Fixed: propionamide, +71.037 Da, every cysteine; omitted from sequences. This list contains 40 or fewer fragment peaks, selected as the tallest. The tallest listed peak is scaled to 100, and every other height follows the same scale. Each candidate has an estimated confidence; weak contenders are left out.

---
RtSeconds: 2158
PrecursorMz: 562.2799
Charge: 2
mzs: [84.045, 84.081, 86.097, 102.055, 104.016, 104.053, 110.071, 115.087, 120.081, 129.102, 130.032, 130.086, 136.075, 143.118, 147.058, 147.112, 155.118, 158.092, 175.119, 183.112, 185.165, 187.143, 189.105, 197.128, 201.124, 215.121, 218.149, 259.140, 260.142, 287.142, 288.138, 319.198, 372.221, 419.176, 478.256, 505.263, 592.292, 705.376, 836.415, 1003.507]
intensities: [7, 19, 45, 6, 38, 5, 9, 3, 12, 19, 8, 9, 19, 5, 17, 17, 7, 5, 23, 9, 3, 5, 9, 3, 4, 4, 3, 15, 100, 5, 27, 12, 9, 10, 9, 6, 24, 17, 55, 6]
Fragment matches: y1 +K 147.112 | y2 +A 218.149 | y3 +T 319.198 | y5 +GE 505.263 | y6 +S 592.292 | y7 +L 705.376 | y8 +M 836.415 | b2 +CI 288.138 | b3 +M 419.176 | y1-H2O 129.102 | y1-NH3 130.086 | y2-NH3 201.124 | a1 147.058 | a2 260.142 | imm. E-H2O 84.045 | imm. K-NH3 84.081 | imm. L/I 86.097 | imm. E 102.055 | imm. M 104.053
Peptide call: CIMLSGETAK [confident, 99%]
Share of listed intensity explained: 66%
Backbone bonds with an ion: 7 of 9
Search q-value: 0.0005
Precursor neutral mass: 1122.545 Da
Cleavage: one end was not made by the enzyme
Order not fixed by the main ion series: C1-I2, G6-E7

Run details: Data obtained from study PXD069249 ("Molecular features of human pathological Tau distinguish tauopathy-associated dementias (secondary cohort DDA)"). The sample material stems from Homo sapiens. Protein digestion was performed with trypsin. How were the spectra acquired? On Q Exactive HF, using HCD.